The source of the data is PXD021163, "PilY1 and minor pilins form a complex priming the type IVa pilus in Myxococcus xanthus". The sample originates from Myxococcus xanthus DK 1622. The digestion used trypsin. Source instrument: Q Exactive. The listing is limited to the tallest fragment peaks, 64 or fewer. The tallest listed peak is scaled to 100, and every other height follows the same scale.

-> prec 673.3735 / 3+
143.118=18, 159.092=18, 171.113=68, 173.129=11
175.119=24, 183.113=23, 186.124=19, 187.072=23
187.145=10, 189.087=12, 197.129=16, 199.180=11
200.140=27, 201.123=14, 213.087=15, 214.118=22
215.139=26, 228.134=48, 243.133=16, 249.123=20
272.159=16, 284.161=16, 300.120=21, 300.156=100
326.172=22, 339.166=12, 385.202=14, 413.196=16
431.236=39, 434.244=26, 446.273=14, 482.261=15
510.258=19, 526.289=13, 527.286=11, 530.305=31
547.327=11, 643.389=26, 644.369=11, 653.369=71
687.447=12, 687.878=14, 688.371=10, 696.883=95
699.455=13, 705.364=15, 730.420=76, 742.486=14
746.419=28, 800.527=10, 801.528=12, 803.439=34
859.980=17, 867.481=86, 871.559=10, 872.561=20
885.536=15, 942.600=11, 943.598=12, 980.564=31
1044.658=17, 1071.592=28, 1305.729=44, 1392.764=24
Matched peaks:
y1	175.119
y5	431.236
y6	530.305
y7	643.389
y8	730.420
y9	867.481
y9 2+	434.244
y10	980.564
y11 2+	547.327
y13	1305.729
y13 2+	653.369
y14	1392.764
y14 2+	696.883
y15 2+	746.419
y16 2+	803.439
y17 2+	859.980
b2	171.113
b3	300.156
b5	527.286
b13 2+	688.371
y13-H2O 2+	644.369
y14-H2O 2+	687.878
b5-NH3	510.258
a2	143.118
a3	272.159
internal-SL-CO	173.129
internal-SL-H2O	183.113
internal-NV-CO	186.124
internal-GE	187.072
internal-LN-CO	200.140
internal-SL	201.123
internal-PD	213.087
internal-NV	214.118
internal-EL-CO	215.139
internal-LN	228.134
internal-EL	243.133
internal-VSP	284.161
internal-SPD	300.120
internal-PDL	326.172
Hits:
#1 IGELNVSPDLLHSLVGAAGR, probability 0.99
PTMs: none | Formula: C88H148N26O28 | Calculated monoisotopic mass: 2017.0956 Da | Backbone bonds with an ion: 14 of 19 | From protein: SPFH/band 7 domain protein (MXAN_6542, Q1CY59) | Taxon: Myxococcus xanthus | Neutral mass: 2017.099 Da